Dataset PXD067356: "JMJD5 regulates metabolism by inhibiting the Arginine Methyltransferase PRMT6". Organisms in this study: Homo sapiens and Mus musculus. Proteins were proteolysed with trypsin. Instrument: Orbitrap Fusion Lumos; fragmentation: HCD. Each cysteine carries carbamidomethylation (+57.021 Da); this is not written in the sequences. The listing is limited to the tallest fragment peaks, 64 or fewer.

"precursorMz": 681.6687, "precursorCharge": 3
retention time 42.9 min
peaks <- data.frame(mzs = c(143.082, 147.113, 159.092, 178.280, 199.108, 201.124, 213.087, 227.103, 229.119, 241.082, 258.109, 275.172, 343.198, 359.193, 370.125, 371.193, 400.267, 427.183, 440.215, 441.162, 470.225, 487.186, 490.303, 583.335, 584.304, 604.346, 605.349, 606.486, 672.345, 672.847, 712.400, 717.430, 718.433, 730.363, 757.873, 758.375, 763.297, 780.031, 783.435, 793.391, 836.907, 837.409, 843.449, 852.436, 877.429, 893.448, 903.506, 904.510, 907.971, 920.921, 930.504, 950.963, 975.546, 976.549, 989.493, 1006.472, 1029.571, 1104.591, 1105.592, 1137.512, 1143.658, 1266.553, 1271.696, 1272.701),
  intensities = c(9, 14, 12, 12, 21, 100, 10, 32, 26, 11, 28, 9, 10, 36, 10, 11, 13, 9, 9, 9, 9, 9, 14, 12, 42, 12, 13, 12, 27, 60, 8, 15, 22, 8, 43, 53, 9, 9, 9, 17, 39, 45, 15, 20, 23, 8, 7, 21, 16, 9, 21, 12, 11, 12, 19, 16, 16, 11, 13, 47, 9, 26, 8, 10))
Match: [Carbamyl]-VDISAPDVDVHGPDWHLK
P(correct): 80%
Neutral mass: 2041.984 Da
Labelled peaks: y13²⁺ iso1 (758.375), y15²⁺ iso1 (837.409), y13²⁺ (757.873), y15²⁺ (836.907), b2 (258.109), y7 (852.436), y8 (989.493), y14²⁺ (793.391), y1 (147.113), imm. W (159.092), y4 (583.335), y17²⁺ (950.963), b3 (371.193), a3 (343.198), b4-H2O (440.215), int(PDVD) (427.183), b1 (143.082), y16²⁺ (893.448)